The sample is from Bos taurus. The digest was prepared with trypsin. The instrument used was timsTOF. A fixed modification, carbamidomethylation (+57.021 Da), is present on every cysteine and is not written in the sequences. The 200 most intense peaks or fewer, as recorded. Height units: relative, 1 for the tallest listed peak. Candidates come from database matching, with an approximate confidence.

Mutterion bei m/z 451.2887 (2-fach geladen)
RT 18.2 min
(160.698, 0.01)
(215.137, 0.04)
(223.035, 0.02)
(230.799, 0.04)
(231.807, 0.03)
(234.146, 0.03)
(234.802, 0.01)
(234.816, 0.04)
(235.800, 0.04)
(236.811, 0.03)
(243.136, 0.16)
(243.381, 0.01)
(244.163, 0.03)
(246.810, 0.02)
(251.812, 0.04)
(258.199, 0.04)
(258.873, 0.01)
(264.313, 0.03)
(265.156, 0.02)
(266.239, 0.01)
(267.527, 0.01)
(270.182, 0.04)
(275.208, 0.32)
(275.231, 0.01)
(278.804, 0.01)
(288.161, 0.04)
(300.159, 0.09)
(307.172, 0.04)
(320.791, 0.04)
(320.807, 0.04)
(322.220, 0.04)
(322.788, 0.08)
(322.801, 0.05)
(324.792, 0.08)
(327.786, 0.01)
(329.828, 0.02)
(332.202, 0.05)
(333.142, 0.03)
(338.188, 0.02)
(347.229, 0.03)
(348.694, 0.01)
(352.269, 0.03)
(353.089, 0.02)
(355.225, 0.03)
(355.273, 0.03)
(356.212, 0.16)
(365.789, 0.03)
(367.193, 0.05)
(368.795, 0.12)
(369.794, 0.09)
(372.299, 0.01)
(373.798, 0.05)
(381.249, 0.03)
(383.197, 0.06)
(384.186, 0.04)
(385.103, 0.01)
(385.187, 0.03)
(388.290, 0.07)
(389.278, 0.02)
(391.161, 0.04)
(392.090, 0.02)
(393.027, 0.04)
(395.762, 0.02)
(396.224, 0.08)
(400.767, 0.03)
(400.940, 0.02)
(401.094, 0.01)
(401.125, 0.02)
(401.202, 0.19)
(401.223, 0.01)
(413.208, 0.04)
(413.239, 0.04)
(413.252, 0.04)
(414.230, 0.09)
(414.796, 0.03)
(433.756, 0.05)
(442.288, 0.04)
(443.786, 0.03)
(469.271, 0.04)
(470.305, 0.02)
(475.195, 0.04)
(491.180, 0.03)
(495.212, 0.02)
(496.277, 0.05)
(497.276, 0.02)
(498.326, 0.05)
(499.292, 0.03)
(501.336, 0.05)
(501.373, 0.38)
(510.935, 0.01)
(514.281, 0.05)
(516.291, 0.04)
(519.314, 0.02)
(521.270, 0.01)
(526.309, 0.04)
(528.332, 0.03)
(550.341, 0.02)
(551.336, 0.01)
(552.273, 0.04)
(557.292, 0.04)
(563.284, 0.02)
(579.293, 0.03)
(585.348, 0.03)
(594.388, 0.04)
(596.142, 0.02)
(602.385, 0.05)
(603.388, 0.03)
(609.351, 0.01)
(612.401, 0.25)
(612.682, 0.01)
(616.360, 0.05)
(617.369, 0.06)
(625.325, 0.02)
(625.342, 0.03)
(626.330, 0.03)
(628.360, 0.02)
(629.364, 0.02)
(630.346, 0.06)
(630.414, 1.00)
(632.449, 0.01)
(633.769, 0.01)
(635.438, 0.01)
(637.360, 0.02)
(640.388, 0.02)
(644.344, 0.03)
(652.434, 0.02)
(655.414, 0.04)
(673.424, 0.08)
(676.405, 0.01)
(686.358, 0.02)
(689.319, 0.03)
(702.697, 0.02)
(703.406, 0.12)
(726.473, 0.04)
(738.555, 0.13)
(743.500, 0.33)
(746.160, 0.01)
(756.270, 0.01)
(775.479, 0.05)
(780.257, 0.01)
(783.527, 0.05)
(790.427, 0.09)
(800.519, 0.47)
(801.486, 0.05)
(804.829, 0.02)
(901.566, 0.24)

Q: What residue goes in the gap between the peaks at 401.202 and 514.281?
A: A gap of 113.079 fits leucine or isoleucine (L/I), residue mass 113.084.

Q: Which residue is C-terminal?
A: K (lysine).

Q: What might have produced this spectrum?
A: TGIEIIKK, confident

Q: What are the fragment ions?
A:
a3: 244.163
y2: 275.208
b4-H2O: 383.197
y3: 388.290
y7(2+): 400.767
b4: 401.202
internal GIEI: 413.239
precursor-H2O(2+): 442.288
b5-H2O: 496.277
b5-H2O isotope: 497.276
y4: 501.373
b5: 514.281
b6-H2O: 609.351
y5-H2O: 612.401
y5: 630.414
y6-NH3: 726.473
y6: 743.500
y7: 800.519
precursor: 901.566

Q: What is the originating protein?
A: 60 kDa heat shock protein, mitochondrial (HSPD1, P31081), residues 463 to 470.

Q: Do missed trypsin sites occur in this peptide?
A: 1, C-terminal to K7.

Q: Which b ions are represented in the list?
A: b4 and b5.

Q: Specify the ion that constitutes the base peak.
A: What appears at m/z 630.414 is y5, namely the last 5 residues (EIIKK), charge 1+.